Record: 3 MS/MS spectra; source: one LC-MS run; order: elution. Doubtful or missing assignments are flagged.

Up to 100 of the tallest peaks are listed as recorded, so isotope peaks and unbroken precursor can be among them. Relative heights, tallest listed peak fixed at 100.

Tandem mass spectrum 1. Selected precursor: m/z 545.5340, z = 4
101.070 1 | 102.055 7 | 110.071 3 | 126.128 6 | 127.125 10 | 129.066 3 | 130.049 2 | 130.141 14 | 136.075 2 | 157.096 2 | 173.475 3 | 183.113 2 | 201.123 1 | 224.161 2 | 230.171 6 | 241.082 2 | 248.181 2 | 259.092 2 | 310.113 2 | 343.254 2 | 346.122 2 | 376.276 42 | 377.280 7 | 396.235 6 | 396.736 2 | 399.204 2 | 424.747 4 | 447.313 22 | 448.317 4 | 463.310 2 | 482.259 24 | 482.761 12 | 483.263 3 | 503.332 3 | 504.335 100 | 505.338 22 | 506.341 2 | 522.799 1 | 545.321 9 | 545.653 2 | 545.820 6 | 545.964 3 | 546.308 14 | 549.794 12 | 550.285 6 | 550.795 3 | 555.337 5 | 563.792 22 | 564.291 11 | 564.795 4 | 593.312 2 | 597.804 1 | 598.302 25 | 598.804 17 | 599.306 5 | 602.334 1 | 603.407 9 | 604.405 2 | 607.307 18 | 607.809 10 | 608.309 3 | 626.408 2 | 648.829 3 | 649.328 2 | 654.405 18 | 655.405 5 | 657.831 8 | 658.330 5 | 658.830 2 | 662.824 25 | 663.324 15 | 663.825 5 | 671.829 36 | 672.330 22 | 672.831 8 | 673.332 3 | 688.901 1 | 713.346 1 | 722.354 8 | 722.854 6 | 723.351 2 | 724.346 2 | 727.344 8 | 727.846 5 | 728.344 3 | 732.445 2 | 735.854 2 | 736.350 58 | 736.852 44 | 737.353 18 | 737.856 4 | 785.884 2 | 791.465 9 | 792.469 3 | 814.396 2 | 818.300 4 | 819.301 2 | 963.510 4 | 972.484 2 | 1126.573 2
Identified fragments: -
Proposed peptide: no confident match

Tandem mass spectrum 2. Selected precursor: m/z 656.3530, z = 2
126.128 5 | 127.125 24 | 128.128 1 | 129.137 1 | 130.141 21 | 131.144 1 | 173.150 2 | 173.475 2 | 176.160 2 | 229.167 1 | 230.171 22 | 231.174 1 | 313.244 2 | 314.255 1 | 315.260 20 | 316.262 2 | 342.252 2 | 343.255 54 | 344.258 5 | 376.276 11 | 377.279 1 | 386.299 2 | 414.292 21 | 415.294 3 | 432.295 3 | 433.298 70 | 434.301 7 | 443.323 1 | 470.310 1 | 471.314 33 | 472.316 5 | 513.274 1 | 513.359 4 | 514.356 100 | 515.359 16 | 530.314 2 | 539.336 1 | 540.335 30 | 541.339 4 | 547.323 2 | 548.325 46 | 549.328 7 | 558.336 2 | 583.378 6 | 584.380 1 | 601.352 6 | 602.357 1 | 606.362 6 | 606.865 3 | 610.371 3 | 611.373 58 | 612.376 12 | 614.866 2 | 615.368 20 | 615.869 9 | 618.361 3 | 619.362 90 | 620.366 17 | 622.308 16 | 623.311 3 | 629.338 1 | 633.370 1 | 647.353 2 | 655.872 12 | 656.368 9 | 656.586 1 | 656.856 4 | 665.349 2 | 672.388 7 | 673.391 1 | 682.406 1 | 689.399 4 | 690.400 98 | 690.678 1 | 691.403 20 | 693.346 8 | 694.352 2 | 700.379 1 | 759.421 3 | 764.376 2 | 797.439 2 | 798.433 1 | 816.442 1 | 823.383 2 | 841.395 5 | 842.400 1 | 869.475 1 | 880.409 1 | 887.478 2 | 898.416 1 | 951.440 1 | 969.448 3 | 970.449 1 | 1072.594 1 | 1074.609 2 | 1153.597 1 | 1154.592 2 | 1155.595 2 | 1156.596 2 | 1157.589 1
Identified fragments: y5 690.400, y4 619.362, y2 433.298, b1 343.255, y3 548.325, b3 471.314, tag reporter 127.125, cleaved tag 230.171, tag reporter 130.141, b2 414.292, y5 13C 691.403, a1 315.260, y4 13C 620.366, b4 622.308, y1 376.276, b5 693.346, y2 13C 434.301, y3 13C 549.328, y5-H2O 672.388, y4-H2O 601.352, y6 841.395, b1 13C 344.258, b3 13C 472.316, tag reporter 126.128, b2 13C 415.294, b4 13C 623.311, y8 969.448, y6-H2O 823.383, y3-H2O 530.314, p-H2O^2+ 647.353, a2 386.299, a1 13C 316.262, b6 764.376, a5 665.349, b5 13C 694.352, tag reporter 128.128, y8-H2O 951.440, a3 443.323, y5-H2O 13C 673.391, y1 13C 377.279, cleaved tag 13C 231.174, y6 13C 842.400, y4-H2O 13C 602.357, y7 898.416, y8 13C 970.449, y7-H2O 880.409, tag reporter 131.144, tag reporter 129.137
Proposed peptide: (tmt)-IAGC(triox)AADGK(tmt) 90%
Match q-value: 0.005 | Protein: Ion transport domain-containing protein (CHLRE_10g434600v5, A0A2K3DA34) | Residues whose order the peaks leave open: none

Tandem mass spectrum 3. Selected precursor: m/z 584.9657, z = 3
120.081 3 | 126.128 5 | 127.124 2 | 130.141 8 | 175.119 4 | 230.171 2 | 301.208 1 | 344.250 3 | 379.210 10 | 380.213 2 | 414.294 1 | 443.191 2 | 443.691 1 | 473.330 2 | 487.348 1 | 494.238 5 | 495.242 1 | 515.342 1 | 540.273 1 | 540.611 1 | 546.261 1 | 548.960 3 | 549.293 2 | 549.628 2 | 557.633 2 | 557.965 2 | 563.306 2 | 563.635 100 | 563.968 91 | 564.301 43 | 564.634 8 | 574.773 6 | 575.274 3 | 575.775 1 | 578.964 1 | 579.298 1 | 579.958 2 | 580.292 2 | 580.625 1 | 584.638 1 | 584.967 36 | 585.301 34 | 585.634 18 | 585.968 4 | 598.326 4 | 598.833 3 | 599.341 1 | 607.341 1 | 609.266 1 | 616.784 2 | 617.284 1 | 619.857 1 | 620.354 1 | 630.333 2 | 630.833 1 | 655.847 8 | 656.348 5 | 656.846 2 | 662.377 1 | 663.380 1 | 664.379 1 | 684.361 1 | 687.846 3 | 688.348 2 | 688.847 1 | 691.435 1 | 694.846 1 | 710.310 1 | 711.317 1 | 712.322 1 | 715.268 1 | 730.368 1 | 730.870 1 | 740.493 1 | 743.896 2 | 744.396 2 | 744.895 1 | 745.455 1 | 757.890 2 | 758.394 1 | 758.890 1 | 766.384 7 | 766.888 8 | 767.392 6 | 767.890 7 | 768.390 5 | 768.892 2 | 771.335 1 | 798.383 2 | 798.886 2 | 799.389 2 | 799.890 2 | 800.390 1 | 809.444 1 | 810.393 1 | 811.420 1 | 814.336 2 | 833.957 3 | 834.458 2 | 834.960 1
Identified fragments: p-CH4SO^3+ 563.635, p-CH4SO^3+ 13C 563.968, p-CH4SO^3+ 13C2 564.301, p^3+ 584.967, p^3+ 13C 585.301, p^3+ 13C2 585.634, y3 379.210, tag reporter 130.141, p-CH4SO^3+ 13C3 564.634, y4 494.238, tag reporter 126.128, p^3+ 13C3 585.968, y1 175.119, imm(F) 120.081, y3 13C 380.213, tag reporter 127.124, y7-NH3 814.336, cleaved tag 230.171, y6-NH3 715.268, b4 662.377, y4 13C 495.242, p-H2O^3+ 13C 579.298, b3 515.342, p-H2O^3+ 578.964, b1 301.208, y9^2+ 546.261, b5 809.444, b2 414.294, a3 487.348, b4 13C 663.380
Proposed peptide: (tmt)-ALTM(ox)FLVTDDGFR and a sodium ion in place of a proton (+21.982 Da), position not fixed by the fragments 40%

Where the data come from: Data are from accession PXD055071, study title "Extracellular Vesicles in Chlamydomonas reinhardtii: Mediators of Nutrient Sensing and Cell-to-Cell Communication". In terms of species, the sample is from Chlamydomonas reinhardtii. Conditions of this sample: material: extracellular vesicles from culture medium. enzyme=trypsin. The spectra come from Orbitrap Fusion, and fragmentation was by HCD.